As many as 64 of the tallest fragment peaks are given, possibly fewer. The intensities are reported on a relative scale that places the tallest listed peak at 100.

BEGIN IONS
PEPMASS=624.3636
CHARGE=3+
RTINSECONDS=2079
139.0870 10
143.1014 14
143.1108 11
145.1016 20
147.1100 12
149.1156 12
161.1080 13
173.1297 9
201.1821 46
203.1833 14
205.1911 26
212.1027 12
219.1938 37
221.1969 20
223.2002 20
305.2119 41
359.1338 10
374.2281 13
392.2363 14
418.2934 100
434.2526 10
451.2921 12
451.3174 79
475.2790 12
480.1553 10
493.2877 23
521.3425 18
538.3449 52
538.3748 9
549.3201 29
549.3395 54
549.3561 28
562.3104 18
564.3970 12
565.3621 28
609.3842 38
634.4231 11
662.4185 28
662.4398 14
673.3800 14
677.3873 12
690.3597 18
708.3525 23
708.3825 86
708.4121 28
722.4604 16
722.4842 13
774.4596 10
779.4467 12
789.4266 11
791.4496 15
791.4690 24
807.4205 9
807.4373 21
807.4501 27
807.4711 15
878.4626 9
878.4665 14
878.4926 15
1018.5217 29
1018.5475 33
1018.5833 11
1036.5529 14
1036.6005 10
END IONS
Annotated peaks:
  451.3174 y1
  538.3449 y2
  609.3842 y3
  722.4604 y4
  493.2877 b2
  708.3825 b4
  807.4501 b5
  878.4926 b6
  1036.5529 b8
  475.2790 b2-H2O
  562.3104 b3-H2O
  690.3597 b4-H2O
  789.4266 b5-H2O
  1018.5475 b8-H2O
  305.2119 tag ion
Best candidate: (itraq8)-STSQVAASLLASK(itraq8) (99%)
Calculated monoisotopic mass: 1870.0985 Da | Mass error: -15.8 ppm | Matched intensity: 34% | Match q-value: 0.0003 | Protein: CDKN2A interacting protein (CDKN2AIP, A0ABI7WYU8) | Protein positions: 587-599 | Taxon: Felis catus | Order taken from the database: S1-T2, S3-Q4, A7-S8

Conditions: Taxon: Felis catus. The sample: time: 7 days post-infection. Peptides were generated by digestion with trypsin. The mass spectrometer was TripleTOF 5600.